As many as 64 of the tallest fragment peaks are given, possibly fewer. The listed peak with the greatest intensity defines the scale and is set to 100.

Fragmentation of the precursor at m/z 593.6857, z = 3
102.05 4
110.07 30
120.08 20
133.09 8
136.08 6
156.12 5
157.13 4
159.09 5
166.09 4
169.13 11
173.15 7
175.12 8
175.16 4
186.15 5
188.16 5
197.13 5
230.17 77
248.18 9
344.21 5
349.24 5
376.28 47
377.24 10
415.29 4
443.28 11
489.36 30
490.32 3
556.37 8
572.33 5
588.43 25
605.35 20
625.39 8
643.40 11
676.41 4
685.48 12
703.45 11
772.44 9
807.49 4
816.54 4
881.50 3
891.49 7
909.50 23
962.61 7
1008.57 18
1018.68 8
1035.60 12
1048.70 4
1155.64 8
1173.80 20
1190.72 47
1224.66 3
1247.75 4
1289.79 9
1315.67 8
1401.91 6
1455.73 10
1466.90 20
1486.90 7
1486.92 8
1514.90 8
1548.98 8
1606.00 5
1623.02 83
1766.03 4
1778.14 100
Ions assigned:
102.05,imm. E
120.08,imm. F
166.09,y1+
230.17,cleaved tag
344.21,b1+
415.29,a2+
443.28,b2+
556.37,b3+
625.39,b4-H2O+
643.40,b4+
807.49,b11++
1486.90,a10+
1514.90,b10+
Candidate sequences: {"[TMT6plex]-NVLSLTNK[TMT6plex]GEVF": "65%"}
Observed mass: 1778.035 Da

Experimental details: Sample organism: Homo sapiens. Experimental condition: material: esophageal biopsy; multiplexed: Barrett's esophagus, paired adjacent normal and non-Barrett's control biopsies. For digestion, trypsin was used. Instrument = Q Exactive HF-X. Note that fragments of known charge are reported as if singly charged.